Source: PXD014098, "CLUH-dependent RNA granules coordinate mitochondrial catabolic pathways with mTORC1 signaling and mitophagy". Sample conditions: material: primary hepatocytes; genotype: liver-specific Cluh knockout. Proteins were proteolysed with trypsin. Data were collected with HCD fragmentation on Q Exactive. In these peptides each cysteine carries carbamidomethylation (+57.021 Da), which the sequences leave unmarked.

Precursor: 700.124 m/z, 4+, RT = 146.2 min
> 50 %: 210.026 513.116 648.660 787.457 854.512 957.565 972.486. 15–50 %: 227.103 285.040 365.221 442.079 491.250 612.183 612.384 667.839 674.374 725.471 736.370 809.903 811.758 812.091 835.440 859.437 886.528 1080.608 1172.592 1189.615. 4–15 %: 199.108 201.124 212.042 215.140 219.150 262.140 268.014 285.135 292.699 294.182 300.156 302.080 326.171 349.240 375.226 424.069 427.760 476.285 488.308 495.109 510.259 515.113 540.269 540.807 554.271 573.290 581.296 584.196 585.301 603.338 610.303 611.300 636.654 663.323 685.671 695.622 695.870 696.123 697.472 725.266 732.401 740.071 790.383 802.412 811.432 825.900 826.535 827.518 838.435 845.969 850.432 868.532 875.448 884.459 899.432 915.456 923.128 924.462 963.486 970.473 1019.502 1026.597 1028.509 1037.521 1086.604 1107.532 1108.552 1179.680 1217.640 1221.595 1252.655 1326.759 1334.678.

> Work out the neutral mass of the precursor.
Neutral mass = 4 × (m/z − 1.00728) = 2796.467 Da.

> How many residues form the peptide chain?
25 residues.

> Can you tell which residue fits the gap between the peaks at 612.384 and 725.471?
Between the peaks lies a gap of 113.087, matching leucine or isoleucine (L/I), for which the residue mass is 113.084.

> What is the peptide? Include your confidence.
1) TLRAGLLEPEVFHLNPARSDTDAFK: 99%

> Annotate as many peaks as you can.
199.108 is int. EP-CO, 215.140 is b2, 227.103 is int. EP, 285.135 is int. FH, 294.182 is y2, 326.171 is int. PEV, 365.221 is y3, 427.760 is b8²⁺, 476.285 is b9²⁺, 491.250 is y13³⁺, 540.269 is y14³⁺, 540.807 is b10²⁺, 554.271 is y10²⁺, 573.290 is y15³⁺, 581.296 is y5, 610.303 is int. PEVFH, 611.300 is y11²⁺, 612.384 is b6, 648.660 is y17³⁺, 667.839 is y12²⁺, 695.622 is parent-H2O⁴⁺, 695.870 is parent-NH3⁴⁺, 696.123 is parent-NH3⁴⁺ isotope, 697.472 is a7, 725.471 is b7, 732.401 is b13²⁺, 736.370 is y13²⁺, 809.903 is y14²⁺, 811.758 is b22³⁺, 812.091 is b22³⁺ isotope, 835.440 is b23³⁺, 845.969 is b15²⁺, 850.432 is y15-H2O²⁺, 854.512 is b8, 859.437 is y15²⁺, 884.459 is b24³⁺, 915.456 is y16-NH3²⁺, 963.486 is y17-H2O²⁺, 972.486 is y17²⁺, 1080.608 is b10, 1107.532 is y10, 1179.680 is b11, 1221.595 is y11, 1252.655 is b23²⁺, 1326.759 is b12, 1334.678 is y12

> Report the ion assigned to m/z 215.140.
Assignment for m/z 215.140: b2, i.e. the first 2 residues (TL), charge 1+.